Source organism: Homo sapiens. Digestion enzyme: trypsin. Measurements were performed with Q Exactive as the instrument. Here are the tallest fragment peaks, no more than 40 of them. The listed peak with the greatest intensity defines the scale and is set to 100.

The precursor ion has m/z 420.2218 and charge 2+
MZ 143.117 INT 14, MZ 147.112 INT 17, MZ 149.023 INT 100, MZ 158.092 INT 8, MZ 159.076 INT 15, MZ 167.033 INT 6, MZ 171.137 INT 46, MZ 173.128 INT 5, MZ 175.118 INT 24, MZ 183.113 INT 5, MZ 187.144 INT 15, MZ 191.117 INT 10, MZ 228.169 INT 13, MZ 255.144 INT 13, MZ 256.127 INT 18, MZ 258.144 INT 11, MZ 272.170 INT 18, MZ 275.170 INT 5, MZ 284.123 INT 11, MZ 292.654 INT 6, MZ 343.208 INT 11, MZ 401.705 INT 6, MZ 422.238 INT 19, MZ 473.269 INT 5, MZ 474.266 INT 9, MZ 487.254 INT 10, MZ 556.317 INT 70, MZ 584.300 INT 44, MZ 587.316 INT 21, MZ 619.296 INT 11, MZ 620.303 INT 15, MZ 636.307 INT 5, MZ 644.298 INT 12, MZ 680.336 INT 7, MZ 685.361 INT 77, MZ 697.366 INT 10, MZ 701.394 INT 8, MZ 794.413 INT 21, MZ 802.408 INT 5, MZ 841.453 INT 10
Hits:
- [Carbamidomethyl]-PENVAPR (confidence 0.85)
Mods: carbamidomethylation on the N-terminus
Elemental formula: C35H58N12O12
Theoretical neutral mass: 838.4297 Da
Mass error: -0.8 ppm
Share of listed intensity explained: 34%
Bonds covered: 5 of 6
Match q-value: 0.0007
Source protein: T-complex protein 1 subunit delta (CCT4, P50991)
Residues: 2-8
Protein's organism: Homo sapiens
Precursor neutral mass: 838.429 Da
Order taken from the database: N3-V4
Ion assignments:
MZ 143.117 INT 14 "unknown", MZ 147.112 INT 17 "unknown", MZ 149.023 INT 100 "unknown", MZ 158.092 INT 8 "y1-NH3", MZ 159.076 INT 15 "unknown", MZ 167.033 INT 6 "unknown", MZ 171.137 INT 46 "unknown", MZ 173.128 INT 5 "unknown", MZ 175.118 INT 24 "y1", MZ 183.113 INT 5 "unknown", MZ 187.144 INT 15 "unknown", MZ 191.117 INT 10 "unknown", MZ 228.169 INT 13 "unknown", MZ 255.144 INT 13 "y2-NH3", MZ 256.127 INT 18 "a2", MZ 258.144 INT 11 "unknown", MZ 272.170 INT 18 "y2", MZ 275.170 INT 5 "unknown", MZ 284.123 INT 11 "b2", MZ 292.654 INT 6 "unknown", MZ 343.208 INT 11 "y3", MZ 401.705 INT 6 "unknown", MZ 422.238 INT 19 "unknown", MZ 473.269 INT 5 "unknown", MZ 474.266 INT 9 "unknown", MZ 487.254 INT 10 "unknown", MZ 556.317 INT 70 "y5", MZ 584.300 INT 44 "unknown", MZ 587.316 INT 21 "unknown", MZ 619.296 INT 11 "unknown", MZ 620.303 INT 15 "unknown", MZ 636.307 INT 5 "unknown", MZ 644.298 INT 12 "unknown", MZ 680.336 INT 7 "unknown", MZ 685.361 INT 77 "y6", MZ 697.366 INT 10 "unknown", MZ 701.394 INT 8 "unknown", MZ 794.413 INT 21 "unknown", MZ 802.408 INT 5 "unknown", MZ 841.453 INT 10 "unknown"